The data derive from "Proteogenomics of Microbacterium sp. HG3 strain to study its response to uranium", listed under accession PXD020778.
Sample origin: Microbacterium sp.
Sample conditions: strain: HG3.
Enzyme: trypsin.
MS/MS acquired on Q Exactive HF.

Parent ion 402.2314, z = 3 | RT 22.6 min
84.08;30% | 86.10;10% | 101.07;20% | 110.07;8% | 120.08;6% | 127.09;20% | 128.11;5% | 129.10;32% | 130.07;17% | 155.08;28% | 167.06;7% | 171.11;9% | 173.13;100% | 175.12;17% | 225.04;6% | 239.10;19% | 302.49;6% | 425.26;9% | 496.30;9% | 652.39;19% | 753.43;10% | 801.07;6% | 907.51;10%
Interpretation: TVPGPTGVAHIR
Estimated probability: 0.99
Also possible: n/a
Mods: none
Elemental formula: C53H89N17O15
Theoretical neutral mass: 1203.6724 Da
Share of listed intensity explained: 62%
Bonds covered: 6 of 11
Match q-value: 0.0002
Measured neutral mass: 1203.672 Da
Marked peaks: 173.13 a(2) | 155.08 int. PG | 127.09 int. PG-CO | 652.39 y(6) | 175.12 y(1) | 86.10 imm. L/I | 907.51 y(9) | 753.43 y(7) | 171.11 int. VA | 496.30 y(4) | 425.26 y(3) | 110.07 imm. H